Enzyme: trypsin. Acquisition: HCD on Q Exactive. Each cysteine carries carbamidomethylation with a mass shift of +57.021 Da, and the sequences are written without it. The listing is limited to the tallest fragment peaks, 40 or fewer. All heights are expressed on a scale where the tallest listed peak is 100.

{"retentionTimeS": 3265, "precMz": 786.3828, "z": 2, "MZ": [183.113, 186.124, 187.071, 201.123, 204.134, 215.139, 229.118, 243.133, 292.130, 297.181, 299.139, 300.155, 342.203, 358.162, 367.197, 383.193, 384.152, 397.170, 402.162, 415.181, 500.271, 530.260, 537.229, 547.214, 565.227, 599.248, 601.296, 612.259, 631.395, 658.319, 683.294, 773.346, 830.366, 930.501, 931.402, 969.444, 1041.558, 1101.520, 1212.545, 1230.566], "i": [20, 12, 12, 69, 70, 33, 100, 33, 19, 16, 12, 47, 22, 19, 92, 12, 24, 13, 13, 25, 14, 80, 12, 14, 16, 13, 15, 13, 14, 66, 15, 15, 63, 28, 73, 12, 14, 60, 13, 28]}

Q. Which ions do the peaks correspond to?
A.
* 204.134 = y2+
* 367.197 = y3+
* 530.260 = y4+
* 601.296 = y5+
* 658.319 = y6+
* 773.346 = y7+
* 830.366 = y8+
* 1101.520 = y11+
* 1230.566 = y12+
* 229.118 = b2+
* 342.203 = b3+
* 186.124 = y2-H2O+
* 1212.545 = y12-H2O+
* 201.123 = a2+
* 187.071 = int(EG)
* 215.139 = int(LT)
* 243.133 = int(IE)
* 292.130 = int(GAY)
* 300.155 = int(IEG)
* 358.162 = int(DIE)
* 384.152 = int(YYG)
* 415.181 = int(DIEG)

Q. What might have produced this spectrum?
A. LDIEGLTGDGAYYGK - very strong

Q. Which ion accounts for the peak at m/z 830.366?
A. The ion at m/z 830.366 is y8+, corresponding to the last 8 residues (GDGAYYGK), charge 1+.

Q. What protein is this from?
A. Voltage-dependent anion-selective channel (LMXM_02_0450, E9AJK7), residues 53 to 67.

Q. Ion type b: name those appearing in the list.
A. b2 and b3.

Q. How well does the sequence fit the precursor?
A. Calc. m/z 786.3830, error -0.3 ppm.